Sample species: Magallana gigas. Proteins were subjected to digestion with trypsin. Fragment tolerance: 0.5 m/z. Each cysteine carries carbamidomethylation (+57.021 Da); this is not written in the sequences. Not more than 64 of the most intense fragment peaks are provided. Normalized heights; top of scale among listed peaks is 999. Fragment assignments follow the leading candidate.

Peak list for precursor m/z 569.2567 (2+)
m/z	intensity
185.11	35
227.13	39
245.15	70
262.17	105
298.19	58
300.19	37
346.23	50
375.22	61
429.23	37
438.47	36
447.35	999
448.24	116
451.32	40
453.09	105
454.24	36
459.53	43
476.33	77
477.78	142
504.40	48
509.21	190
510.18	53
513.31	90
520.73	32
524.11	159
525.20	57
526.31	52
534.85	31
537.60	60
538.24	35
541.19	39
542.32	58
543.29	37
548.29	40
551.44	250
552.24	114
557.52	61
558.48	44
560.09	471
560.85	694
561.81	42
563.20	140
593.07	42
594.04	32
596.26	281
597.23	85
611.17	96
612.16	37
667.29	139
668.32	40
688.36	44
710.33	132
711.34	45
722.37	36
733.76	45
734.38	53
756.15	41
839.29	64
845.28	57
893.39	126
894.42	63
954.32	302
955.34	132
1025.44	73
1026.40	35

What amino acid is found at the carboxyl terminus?
Lysine, K.

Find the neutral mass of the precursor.
Result 1136.499 Da; calc: (m/z − 1.00728) × 2.

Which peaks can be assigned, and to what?
b(2)-H2O = 227.13, b(2) = 245.15, y(3) = 346.23, y(8)(2+) = 447.35, b(4)-H2O = 453.09, b(4)-H2O isotope = 454.24, y(4) = 509.21, y(4) isotope = 510.18, b(5)-H2O = 524.11, b(5)-H2O isotope = 525.20, p-H2O(2+) = 560.09, y(5) = 596.26, y(5) isotope = 597.23, b(6)-H2O = 611.17, b(6)-H2O isotope = 612.16, y(6) = 667.29, y(6) isotope = 668.32, b(8)-H2O = 845.28, y(8) = 893.39, y(8) isotope = 894.42

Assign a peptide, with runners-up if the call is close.
1) EDPEASYAQK (confident)

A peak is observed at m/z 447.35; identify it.
m/z 447.35 is assigned as y(8)(2+), that is, the last 8 residues (PEASYAQK), charge 2+.